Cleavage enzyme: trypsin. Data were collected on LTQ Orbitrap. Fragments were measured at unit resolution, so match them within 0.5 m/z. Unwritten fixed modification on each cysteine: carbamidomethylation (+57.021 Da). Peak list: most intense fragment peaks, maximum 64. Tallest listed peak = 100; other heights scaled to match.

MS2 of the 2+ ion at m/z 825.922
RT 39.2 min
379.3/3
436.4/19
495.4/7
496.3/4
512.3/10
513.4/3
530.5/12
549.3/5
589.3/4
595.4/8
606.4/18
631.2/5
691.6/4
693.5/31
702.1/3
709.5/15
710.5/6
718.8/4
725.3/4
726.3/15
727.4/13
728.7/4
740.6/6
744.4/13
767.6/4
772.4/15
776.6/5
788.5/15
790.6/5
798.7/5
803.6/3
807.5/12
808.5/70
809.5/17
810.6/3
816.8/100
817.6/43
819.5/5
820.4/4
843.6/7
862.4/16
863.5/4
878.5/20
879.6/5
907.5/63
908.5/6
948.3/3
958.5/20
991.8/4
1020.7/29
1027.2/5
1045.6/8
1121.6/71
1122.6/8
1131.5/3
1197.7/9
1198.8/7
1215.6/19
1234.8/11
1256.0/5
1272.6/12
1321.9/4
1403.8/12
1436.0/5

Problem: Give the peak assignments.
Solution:
m/z 379.3: y3
m/z 436.4: y4
m/z 549.3: y5
m/z 606.4: y6
m/z 693.5: y7
m/z 808.5: y8
m/z 907.5: y9
m/z 1020.7: y10
m/z 1121.6: y11
m/z 1234.8: y12
m/z 1321.9: y13
m/z 1436.0: y14
m/z 530.5: b5
m/z 631.2: b6
m/z 744.4: b7
m/z 843.6: b8
m/z 958.5: b9
m/z 1045.6: b10
m/z 1215.6: b12
m/z 1272.6: b13
m/z 1403.8: b14
m/z 589.3: y6-NH3
m/z 790.6: y8-H2O
m/z 709.5: y14-H2O 2+
m/z 512.3: b5-H2O
m/z 726.3: b7-H2O
m/z 1197.7: b12-H2O
m/z 816.8: parent-H2O 2+
m/z 809.5: y8 iso1
m/z 908.5: y9 iso1
m/z 1122.6: y11 iso1
m/z 1198.8: b12-H2O iso1

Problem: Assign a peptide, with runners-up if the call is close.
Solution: TNNSLTIVDSGIGMTK
Confidence: 99%
Competing matches: n/a